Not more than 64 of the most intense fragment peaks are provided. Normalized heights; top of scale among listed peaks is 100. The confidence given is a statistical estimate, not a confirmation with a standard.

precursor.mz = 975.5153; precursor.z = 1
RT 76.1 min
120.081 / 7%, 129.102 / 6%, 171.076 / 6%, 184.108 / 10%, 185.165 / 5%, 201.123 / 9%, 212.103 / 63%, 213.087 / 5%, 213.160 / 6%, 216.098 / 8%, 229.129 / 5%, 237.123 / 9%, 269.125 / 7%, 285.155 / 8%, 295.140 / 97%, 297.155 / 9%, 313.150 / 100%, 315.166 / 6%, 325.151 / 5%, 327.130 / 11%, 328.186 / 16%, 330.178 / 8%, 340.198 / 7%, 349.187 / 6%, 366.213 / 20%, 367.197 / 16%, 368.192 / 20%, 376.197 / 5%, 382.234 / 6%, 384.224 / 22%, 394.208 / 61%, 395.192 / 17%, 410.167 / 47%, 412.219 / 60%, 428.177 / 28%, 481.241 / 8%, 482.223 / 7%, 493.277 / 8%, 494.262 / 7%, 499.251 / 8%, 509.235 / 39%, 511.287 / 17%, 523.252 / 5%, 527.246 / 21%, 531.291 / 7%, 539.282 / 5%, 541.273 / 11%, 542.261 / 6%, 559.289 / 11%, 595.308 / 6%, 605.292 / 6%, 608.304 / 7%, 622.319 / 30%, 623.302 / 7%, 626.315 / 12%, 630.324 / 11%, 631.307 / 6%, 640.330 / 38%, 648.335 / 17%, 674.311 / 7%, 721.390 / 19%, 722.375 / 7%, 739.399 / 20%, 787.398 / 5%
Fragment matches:
m/z 237.123: y(2)
m/z 648.335: y(6)
m/z 213.160: b(2)
m/z 328.186: b(3)
m/z 539.282: b(5)
m/z 640.330: b(6)
m/z 739.399: b(7)
m/z 630.324: y(6)-H2O
m/z 631.307: y(6)-NH3
m/z 622.319: b(6)-H2O
m/z 623.302: b(6)-NH3
m/z 721.390: b(7)-H2O
m/z 722.375: b(7)-NH3
m/z 185.165: a(2)
m/z 511.287: a(5)
m/z 120.081: imm(F)
Match: VLDPNTVFA
Conf.: 99%
Molecular formula: C45H70N10O14
Matched intensity: 20%
Cleavages seen: 5 of 8
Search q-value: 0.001
Protein match: Alpha-1-antiproteinase (SERPINA1, P34955)
Location: 197-205
Protein's organism: Bos taurus
Precursor neutral mass: 974.508 Da
Order taken from the database: V1-L2, P4-N5, F8-A9

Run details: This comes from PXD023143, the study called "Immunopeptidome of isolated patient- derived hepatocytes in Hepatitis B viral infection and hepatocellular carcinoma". The specimen is from Homo sapiens. The study maps HLA class I peptides presented by primary hepatocytes isolated from liver tissue of patients with HBV infection and/or hepatocellular carcinoma, to find HBV-derived and tumour-associated antigen peptides for immunotherapy. Hepatocytes from tumour-free and tumour tissues were isolated without perfusion, HLA-I complexes were immunoprecipitated, and the eluted peptides were identified by LC-MS/MS. Conditions of this sample: extract: HLA-I bound peptides (immunoprecipitation). The analysis was done without digesting the sample with a protease. Fragmentation was carried out by HCD, with Orbitrap Fusion Lumos as the instrument.